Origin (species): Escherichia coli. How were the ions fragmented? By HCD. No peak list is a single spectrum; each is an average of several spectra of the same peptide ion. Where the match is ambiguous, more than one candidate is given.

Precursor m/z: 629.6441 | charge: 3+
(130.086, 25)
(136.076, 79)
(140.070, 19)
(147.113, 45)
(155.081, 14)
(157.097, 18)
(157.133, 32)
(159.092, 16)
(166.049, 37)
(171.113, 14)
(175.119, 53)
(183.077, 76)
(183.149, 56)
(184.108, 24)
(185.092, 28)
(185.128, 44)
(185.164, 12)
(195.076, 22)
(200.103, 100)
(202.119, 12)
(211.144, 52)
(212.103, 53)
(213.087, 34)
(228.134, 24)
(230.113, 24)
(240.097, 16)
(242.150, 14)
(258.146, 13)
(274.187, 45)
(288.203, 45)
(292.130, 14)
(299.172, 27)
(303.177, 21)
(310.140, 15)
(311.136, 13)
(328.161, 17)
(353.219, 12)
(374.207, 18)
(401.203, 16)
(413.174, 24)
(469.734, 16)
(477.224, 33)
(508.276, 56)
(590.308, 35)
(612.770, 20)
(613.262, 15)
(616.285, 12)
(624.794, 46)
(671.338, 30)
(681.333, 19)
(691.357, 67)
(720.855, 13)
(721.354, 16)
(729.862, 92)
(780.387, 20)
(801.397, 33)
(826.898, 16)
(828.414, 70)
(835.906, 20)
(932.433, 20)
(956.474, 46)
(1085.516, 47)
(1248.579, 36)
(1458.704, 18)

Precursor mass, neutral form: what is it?
Neutral mass: 1885.910 Da; formula: (m/z − 1.00728) × 3.

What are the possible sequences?
AQQTPLYEQHTLC(pam)GAR (99%)

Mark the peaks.
136.076 is immonium Y, 175.119 is y1, 183.077 is b2-NH3, 183.149 is int(PL-CO), 200.103 is b2, 202.119 is int(QT-CO), 211.144 is int(PL), 212.103 is int(QT-H2O), 230.113 is int(QT), 303.177 is y3, 311.136 is b3-NH3, 328.161 is b3, 374.207 is int(PLY), 469.734 is y8-H2O++, 477.224 is y4, 590.308 is y5, 616.285 is y10-NH3++, 624.794 is y10++, 681.333 is y11++, 691.357 is y6, 720.855 is y12-H2O++, 721.354 is y12-NH3++, 729.862 is y12++, 780.387 is y13++, 828.414 is y7, 835.906 is y14-NH3++, 956.474 is y8, 1085.516 is y9, 1248.579 is y10, 1458.704 is y12

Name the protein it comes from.
Aminomethyltransferase (gcvT, P27248), residues 2 to 17.

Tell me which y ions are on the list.
y1, y3, y4, y5, y6, y7, y8, y9, y10, y11, y12 and y13.

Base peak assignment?
That peak, m/z 200.103, is b2: the first 2 residues (AQ), charge 1+.